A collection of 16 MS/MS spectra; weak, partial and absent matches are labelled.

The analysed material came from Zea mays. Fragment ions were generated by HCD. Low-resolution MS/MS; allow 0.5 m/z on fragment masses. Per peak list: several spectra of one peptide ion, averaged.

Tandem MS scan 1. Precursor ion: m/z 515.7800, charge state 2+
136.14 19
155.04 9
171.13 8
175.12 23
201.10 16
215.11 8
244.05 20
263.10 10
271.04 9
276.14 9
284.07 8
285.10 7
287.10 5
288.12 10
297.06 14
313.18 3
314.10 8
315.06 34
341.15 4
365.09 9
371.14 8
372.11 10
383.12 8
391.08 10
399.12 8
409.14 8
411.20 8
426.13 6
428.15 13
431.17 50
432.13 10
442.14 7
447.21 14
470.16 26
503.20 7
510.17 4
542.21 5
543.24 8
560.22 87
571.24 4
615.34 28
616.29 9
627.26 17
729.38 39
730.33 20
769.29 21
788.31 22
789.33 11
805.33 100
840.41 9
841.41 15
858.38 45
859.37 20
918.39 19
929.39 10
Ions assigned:
mz,ion
431.17,y4
615.34,y6 +AL
729.38,y7 +N
365.09,y7²⁺
858.38,y8 +E
929.39,y9 +A
201.10,y2-NH3
314.10,y3-H2O
315.06,y3-NH3
840.41,y8-H2O
841.41,y8-NH3
155.04,b2-H2O
284.07,b3-H2O
399.12,b4-NH3
470.16,b5-NH3
432.13,y4 13C
616.29,y6 13C
730.33,y7 13C
859.37,y8 13C
Proposed peptides:
  TAENALVNAK - almost certain, 99%
Theoretical neutral mass: 1029.5455 Da | Explained intensity: 41%

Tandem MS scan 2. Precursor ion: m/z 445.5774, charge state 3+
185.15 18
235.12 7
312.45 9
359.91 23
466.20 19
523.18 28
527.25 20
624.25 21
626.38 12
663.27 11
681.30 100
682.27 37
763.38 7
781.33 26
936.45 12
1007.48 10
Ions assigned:
mz,ion
185.15,y3²⁺ +HGR
466.20,y4 +P
523.18,y5 +G
624.25,y6 +T
681.30,y7 +G
936.45,y10 +GVV
1007.48,y11 +A
663.27,y7-H2O
763.38,y8-NH3
527.25,a6
626.38,a7
682.27,y7 13C
Proposed peptides:
  VDIAGVVGTGPHGR - almost certain, 99%
Theoretical neutral mass: 1333.7102 Da | Explained intensity: 82%

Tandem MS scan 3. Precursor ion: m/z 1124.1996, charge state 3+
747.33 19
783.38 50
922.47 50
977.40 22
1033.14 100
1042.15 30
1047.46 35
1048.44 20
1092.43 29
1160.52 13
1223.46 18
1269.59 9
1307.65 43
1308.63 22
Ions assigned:
mz,ion
747.33,y7
1047.46,y11
1160.52,y12 +L
922.47,y18²⁺
1042.15,y21²⁺ +APA
1092.43,b11
1033.14,y21-H2O²⁺
1048.44,y11 13C
Proposed peptides:
  VEASM[Oxidation]ATTDVAPVAPAPVEDENLASAAAEESPSK - about even, 60%

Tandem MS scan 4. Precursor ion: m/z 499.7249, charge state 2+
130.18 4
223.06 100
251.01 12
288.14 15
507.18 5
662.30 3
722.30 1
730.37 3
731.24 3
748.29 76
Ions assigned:
mz,ion
288.14,y2 +LR
748.29,y6
251.01,b2 +SY
730.37,y6-H2O
731.24,y6-NH3
223.06,a2
Proposed peptides:
  SYSEDELR - highly likely, 90%
Theoretical neutral mass: 997.4353 Da | Explained intensity: 94%

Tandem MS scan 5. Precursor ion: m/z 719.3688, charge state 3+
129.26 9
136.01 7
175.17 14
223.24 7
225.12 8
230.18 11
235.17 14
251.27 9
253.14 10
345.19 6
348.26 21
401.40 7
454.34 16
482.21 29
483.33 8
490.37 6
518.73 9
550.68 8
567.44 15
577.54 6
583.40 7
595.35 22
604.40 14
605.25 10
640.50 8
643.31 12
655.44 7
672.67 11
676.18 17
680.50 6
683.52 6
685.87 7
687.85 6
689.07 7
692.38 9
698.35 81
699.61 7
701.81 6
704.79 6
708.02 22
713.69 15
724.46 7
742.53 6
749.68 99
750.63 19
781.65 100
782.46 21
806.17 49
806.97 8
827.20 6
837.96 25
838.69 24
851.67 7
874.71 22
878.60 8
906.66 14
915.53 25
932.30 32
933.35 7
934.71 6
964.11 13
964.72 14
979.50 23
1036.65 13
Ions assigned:
mz,ion
175.17,y1 +R
401.40,y3 +II
550.68,y10²⁺
708.02,y13²⁺ +ASR
781.65,y14²⁺ +F
837.96,y15²⁺ +I
964.11,y17²⁺ +DH
643.31,y17³⁺
685.87,y18³⁺ +Q
230.18,b2 +TQ
345.19,b3 +D
482.21,b4 +H
595.35,b5 +I
742.53,b6 +F
577.54,b10²⁺
878.60,b16²⁺
583.40,y5-H2O
655.44,y6-NH3
724.46,b6-H2O
567.44,a5
672.67,y12²⁺ or y6
906.66,y8 or y16²⁺
713.69,precursor-H2O³⁺
483.33,b4 13C
Proposed peptides:
  TQDHIFASRPPSM[Oxidation]AAEIIR - almost certain, 99%
Theoretical neutral mass: 2155.0844 Da | Explained intensity: 36%

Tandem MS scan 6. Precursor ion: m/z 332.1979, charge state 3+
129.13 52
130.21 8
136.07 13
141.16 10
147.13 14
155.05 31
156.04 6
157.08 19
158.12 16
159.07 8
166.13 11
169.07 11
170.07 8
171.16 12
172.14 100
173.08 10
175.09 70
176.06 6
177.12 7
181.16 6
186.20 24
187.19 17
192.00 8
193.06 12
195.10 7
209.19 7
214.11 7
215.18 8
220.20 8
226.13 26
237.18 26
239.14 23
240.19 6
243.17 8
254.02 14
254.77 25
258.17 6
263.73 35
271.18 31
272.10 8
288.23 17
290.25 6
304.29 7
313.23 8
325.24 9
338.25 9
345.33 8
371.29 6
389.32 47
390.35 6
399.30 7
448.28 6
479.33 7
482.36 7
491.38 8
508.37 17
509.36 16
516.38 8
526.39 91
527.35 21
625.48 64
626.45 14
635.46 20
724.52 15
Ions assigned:
mz,ion
175.09,y1 +R
288.23,y2 +L
389.32,y3 +T
526.39,y4 +H
263.73,y4²⁺
625.48,y5 +V
313.23,y5²⁺
724.52,y6 +V
448.28,y8²⁺ +GN
271.18,b3 +VGN
371.29,y3-H2O
508.37,y4-H2O
345.33,b7-H2O²⁺
129.13,a2
243.17,a3
157.08,b2 or y1-H2O
390.35,y3 13C
527.35,y4 13C
626.45,y5 13C
Proposed peptides:
  VGNVVHTLR - almost certain, 99%
Theoretical neutral mass: 993.5720 Da | Explained intensity: 47%

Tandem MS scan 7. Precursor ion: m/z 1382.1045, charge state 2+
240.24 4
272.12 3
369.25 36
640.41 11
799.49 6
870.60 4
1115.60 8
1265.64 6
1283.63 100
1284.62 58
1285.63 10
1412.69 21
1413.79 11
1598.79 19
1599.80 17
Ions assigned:
mz,ion
272.12,y2 +PR
369.25,y3 +P
1115.60,y10
1283.63,y12 +PA
1412.69,y13 +E
1598.79,y14 +W
1265.64,y12-H2O
640.41,b7-H2O
870.60,b9-H2O
1284.62,y12 13C
1413.79,y13 13C
1599.80,y14 13C
Proposed peptides:
  VADDGTVTENYWEPASDDATEQPPR - highly likely, 90%
Theoretical neutral mass: 2762.1944 Da | Explained intensity: 94%

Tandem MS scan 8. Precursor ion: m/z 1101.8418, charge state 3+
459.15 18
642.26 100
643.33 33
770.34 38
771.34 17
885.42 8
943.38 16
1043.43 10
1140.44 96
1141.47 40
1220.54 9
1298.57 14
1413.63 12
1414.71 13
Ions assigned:
mz,ion
642.26,y6
770.34,y8 +GA
885.42,y9 +D
1043.43,y11 +TG
1140.44,y12 +P
1298.57,y14 +GT
1413.63,y15 +D
459.15,b5
643.33,y6 13C
771.34,y8 13C
1141.47,y12 13C
Proposed peptides:
  SSNGLPQTGGASFGSSNEVLDGTPTGDGAPGQGQR - about even, 60%

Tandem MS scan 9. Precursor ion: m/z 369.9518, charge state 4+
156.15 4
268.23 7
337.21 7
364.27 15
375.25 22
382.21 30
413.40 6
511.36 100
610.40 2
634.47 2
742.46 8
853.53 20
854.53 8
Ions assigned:
mz,ion
511.36,y4
853.53,b7
364.27,b3-NH3
854.53,b7 13C
Proposed peptides:
  RSHLMDLLHAQR - about even, 60%

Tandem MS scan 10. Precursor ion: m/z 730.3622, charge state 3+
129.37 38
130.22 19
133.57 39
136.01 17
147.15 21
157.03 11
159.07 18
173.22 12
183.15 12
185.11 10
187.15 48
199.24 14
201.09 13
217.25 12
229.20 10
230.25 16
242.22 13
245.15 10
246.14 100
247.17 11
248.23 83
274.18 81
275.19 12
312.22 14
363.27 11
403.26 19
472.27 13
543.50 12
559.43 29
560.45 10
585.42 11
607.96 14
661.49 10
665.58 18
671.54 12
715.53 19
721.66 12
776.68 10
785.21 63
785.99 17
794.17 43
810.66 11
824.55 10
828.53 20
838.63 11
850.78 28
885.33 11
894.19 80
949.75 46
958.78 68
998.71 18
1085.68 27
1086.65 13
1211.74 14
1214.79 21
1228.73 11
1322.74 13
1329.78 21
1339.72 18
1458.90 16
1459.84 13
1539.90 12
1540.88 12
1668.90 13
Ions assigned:
mz,ion
147.15,y1 +K
248.23,y2 +T
363.27,y3 +D
559.43,y5 +PV
715.53,y6 +R
828.53,y7 +L
998.71,y9 +GL
1085.68,y10 +S
543.50,y10²⁺
1214.79,y11 +E
607.96,y11²⁺
1329.78,y12 +D
665.58,y12²⁺
1458.90,y13 +E
794.17,y14²⁺ +Q
850.78,y15²⁺ +L
894.19,y16²⁺ +S
958.78,y17²⁺ +E
274.18,b2 +SW
403.26,b3 +E
230.25,y2-H2O
785.21,y14-H2O²⁺
949.75,y17-H2O²⁺
472.27,b4-H2O
585.42,b5-H2O
246.14,a2
159.07,Imm-W
560.45,y5 13C
1086.65,y10 13C
1459.84,y13 13C
Proposed peptides:
  SWESLQEDESGLLRPVDTK - almost certain, 99%
Theoretical neutral mass: 2188.0648 Da | Explained intensity: 65%

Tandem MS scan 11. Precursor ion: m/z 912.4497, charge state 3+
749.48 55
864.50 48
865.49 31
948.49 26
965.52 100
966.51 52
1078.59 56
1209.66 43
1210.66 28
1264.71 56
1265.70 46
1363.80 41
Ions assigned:
mz,ion
749.48,y6
864.50,y7 +D
965.52,y8 +T
1078.59,y9 +L
1209.66,y10 +M
1264.71,b12
1363.80,b13 +V
948.49,y8-NH3
865.49,y7 13C
966.51,y8 13C
1210.66,y10 13C
1265.70,b12 13C
Proposed peptides:
  RTVLGGIYSTSEVYMLTDNSPEFR - highly likely, 90%
Theoretical neutral mass: 2734.3272 Da | Explained intensity: 100%

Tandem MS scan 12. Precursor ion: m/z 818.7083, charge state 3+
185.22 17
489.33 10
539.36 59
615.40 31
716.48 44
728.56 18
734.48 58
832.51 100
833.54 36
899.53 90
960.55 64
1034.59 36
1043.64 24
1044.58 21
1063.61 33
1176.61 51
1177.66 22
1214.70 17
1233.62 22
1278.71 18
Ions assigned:
mz,ion
832.51,y7
960.55,y8 +Q
1278.71,y11 +GNM[Oxidation]
899.53,b8
1176.61,b10 +YN
1233.62,b11 +G
1034.59,a9
833.54,y7 13C
1177.66,b10 13C
Proposed peptides:
  RNIDDIDGYNGNM[Oxidation]QVQEGFPR - highly likely, 90%
Theoretical neutral mass: 2453.1030 Da | Explained intensity: 57%

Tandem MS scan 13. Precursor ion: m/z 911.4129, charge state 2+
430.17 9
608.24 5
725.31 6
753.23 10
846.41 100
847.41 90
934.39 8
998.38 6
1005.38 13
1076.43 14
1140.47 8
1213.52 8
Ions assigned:
mz,ion
998.38,y9
1140.47,y11 +AA
753.23,b8
1213.52,b13
934.39,b11-H2O
725.31,a8
Proposed peptides:
  SSLAGEHAAAGNFDTAM[Oxidation]R - about even, 60%

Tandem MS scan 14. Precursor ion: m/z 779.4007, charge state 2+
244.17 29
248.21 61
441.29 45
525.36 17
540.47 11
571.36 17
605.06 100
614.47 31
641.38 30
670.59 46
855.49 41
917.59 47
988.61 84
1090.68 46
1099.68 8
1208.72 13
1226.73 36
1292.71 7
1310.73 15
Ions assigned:
mz,ion
248.21,y2 +TK
917.59,y8
988.61,y9 +A
1226.73,y11 +HT
641.38,b6
855.49,b8 +VD
1310.73,b12
1208.72,y11-H2O
605.06,y11-H2O²⁺
670.59,y12-H2O²⁺
525.36,b10-H2O²⁺
1292.71,b12-H2O
441.29,a4
Proposed peptides:
  SLMHTAVDLVNETK - highly likely, 90%
Theoretical neutral mass: 1556.7868 Da | Explained intensity: 79%

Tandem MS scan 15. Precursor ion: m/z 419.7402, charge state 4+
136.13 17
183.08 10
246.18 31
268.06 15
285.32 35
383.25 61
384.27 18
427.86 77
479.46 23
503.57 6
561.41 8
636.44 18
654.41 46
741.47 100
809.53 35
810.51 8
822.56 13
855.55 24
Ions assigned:
mz,ion
246.18,y2 +VK
383.25,y3 +H
654.41,y6 +GTI
822.56,y8 +PA
741.47,b6
427.86,b7²⁺ +L
636.44,y6-H2O
503.57,b9-NH3²⁺
136.13,Imm-Y
384.27,y3 13C
Proposed peptides:
  RYHINGLPAGTIHVK - highly likely, 90%
Theoretical neutral mass: 1674.9318 Da | Explained intensity: 71%

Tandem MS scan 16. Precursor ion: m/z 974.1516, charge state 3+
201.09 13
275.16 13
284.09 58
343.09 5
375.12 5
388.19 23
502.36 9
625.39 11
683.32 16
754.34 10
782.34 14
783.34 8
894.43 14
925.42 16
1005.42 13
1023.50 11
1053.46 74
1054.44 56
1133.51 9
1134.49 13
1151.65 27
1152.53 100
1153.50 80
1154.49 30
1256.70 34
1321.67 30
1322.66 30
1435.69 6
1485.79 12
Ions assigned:
mz,ion
275.16,y2 +QK
388.19,y3 +L
894.43,y7
1023.50,y8 +Q[Deamidated]
1322.66,y11 +GIE
1485.79,y12 +Y
683.32,b6
782.34,b7 +V
1053.46,b10 +AAE
625.39,b12²⁺ +VP
1435.69,b13 +W
925.42,y15-H2O²⁺
754.34,a7
1134.49,b11-H2O or y9-H2O
1152.53,y9 or b11
783.34,b7 13C
1054.44,b10 13C
Proposed peptides:
  VFSHPDVAAEVPWYGIEQ[Deamidated]EYTLLQK - highly likely, 90%
Theoretical neutral mass: 2919.4331 Da | Explained intensity: 58%